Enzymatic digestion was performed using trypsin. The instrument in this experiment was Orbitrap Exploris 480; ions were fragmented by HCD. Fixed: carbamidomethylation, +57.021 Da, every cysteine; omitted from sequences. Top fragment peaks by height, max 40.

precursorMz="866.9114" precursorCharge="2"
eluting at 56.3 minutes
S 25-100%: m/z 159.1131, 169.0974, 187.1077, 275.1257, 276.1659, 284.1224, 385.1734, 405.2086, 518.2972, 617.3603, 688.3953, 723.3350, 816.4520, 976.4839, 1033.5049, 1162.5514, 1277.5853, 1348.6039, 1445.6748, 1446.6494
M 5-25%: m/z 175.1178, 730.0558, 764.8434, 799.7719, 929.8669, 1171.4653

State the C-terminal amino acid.
That is arginine (R).

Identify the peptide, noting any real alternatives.
SVTPADEGCQAVLETR
Estimated probability: 0.99

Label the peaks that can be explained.
y1 175.12; y2 276.17; y3 405.21; y4 518.30; y5 617.36; y6 688.40; y7 816.45; y8 976.48; y9 1033.50; y10 1162.55; y11 1277.59; y12 1348.60; y13 1445.67; y13²⁺ 723.34; b2 187.11; y14-H2O²⁺ 764.84; b2-H2O 169.10; a2 159.11; internal PAD 284.12; internal TPAD 385.17